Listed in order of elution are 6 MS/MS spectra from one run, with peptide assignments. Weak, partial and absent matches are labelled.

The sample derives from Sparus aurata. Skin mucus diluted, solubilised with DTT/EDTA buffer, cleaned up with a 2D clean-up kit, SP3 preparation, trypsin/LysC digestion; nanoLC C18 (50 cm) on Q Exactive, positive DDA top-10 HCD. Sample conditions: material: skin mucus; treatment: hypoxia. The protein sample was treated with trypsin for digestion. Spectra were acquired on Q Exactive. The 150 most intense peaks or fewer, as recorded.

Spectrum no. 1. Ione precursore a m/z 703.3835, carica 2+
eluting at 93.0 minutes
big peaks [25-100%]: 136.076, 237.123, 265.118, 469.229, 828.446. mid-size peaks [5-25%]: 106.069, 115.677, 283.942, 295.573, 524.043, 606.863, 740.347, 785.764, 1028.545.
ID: TYISLPEEIVNK (0.90)
Explained peaks: imm(Y) 136.076, a2 237.123, b2 265.118, int(LPEE) 469.229, y7 828.446, y9 1028.545

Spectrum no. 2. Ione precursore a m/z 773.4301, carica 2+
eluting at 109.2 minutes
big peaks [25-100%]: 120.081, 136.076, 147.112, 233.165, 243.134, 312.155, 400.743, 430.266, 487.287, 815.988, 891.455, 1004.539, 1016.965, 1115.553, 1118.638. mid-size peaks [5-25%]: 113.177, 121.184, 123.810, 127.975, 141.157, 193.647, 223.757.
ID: LESVLLEQFGPSVK (0.90)
Explained peaks: imm(F) 120.081, y1 147.112, b2 243.134, b3-H2O 312.155, y4 430.266, y5 487.287, y8 891.455, y9 1004.539

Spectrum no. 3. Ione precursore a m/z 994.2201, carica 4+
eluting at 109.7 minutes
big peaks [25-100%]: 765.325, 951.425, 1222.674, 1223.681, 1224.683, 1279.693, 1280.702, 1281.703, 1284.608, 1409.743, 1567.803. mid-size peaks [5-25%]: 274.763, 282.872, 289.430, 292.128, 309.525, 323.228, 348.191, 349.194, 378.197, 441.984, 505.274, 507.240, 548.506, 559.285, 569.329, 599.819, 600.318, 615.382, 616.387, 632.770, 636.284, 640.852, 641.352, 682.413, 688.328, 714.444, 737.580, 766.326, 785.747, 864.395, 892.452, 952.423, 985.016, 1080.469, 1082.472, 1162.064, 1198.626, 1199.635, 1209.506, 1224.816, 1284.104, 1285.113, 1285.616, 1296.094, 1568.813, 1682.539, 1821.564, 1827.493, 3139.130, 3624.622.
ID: VNELLIKPEPLDSTEEKEEEEDVVEESVEEESGSK (0.90)
Explained peaks: y4 378.197, y5 507.240, b5 569.329, y6 636.284, b6 682.413, y7 765.325, y7 isotope 766.326, y8 864.395, y9 951.425, y9 isotope 952.423, y10 1080.469, y11 1209.506, b22++ 1284.104, b22++ isotope 1284.608, b22++ 2nd isotope 1285.113, b22++ 3rd isotope 1285.616

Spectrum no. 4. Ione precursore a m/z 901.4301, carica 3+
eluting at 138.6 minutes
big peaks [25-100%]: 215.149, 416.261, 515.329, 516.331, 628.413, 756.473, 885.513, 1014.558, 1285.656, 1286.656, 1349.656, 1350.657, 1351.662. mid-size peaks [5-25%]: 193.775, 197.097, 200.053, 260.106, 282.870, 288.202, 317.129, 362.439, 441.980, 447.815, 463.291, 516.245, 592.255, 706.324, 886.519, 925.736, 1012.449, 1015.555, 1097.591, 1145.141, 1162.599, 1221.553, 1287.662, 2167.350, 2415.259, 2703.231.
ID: YGMQLAGYQNQVGMM(+15.99)EEQLVQLR (0.55); alternatively YGMQLAGYQNQVGM(+15.99)MEEQLVQLR (0.30)
The peaks do not settle the modification site.
Explained peaks for the leading candidate: int(MQ) 260.106, y2 288.202, int(GMQ) 317.129, y3 416.261, y4 515.329, y4 isotope 516.331, y5 628.413, y6 756.473, y7 885.513, y7 isotope 886.519, b9 1012.449, y8 1014.558, y8 isotope 1015.555, y9-CH4SO 1097.591, y11-CH4SO 1285.656, y11-CH4SO isotope 1286.656, y11-CH4SO 2nd isotope 1287.662, y11 1349.656, y11 isotope 1350.657, y11 2nd isotope 1351.662

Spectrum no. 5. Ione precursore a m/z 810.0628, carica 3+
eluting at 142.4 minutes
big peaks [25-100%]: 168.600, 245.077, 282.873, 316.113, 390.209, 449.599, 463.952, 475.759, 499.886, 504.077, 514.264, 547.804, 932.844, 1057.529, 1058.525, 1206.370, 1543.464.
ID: DEALTEEIDIELPENVIDGSAR (0.60)
Explained peaks: b2 245.077, b3 316.113, y4 390.209, y10 1057.529, y10 isotope 1058.525

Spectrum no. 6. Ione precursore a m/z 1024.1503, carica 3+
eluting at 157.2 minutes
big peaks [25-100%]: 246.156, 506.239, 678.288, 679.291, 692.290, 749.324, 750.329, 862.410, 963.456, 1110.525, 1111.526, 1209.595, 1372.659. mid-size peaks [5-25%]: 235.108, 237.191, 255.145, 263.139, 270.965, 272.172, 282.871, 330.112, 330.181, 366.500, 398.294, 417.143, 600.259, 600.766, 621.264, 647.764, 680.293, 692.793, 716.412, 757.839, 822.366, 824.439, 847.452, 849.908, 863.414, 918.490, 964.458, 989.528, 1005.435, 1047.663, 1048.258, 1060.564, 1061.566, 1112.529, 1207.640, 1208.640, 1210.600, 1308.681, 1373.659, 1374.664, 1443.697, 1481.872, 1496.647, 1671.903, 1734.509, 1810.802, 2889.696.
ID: ESMSDLSNTYTTALLAYVFTLAGDMEAR (0.90)
Explained peaks: int(AY) 235.108, y2 246.156, int(YV) 263.139, b3-H2O 330.112, b4-H2O 417.143, y4 506.239, y5 621.264, y6 678.288, y6 isotope 679.291, y6 2nd isotope 680.293, y7 749.324, y7 isotope 750.329, y8 862.410, y8 isotope 863.414, y9 963.456, y9 isotope 964.458, y10 1110.525, y10 isotope 1111.526, y10 2nd isotope 1112.529, y11 1209.595, y11 isotope 1210.600, y12 1372.659, y12 isotope 1373.659, y12 2nd isotope 1374.664, y13 1443.697, b14-H2O 1496.647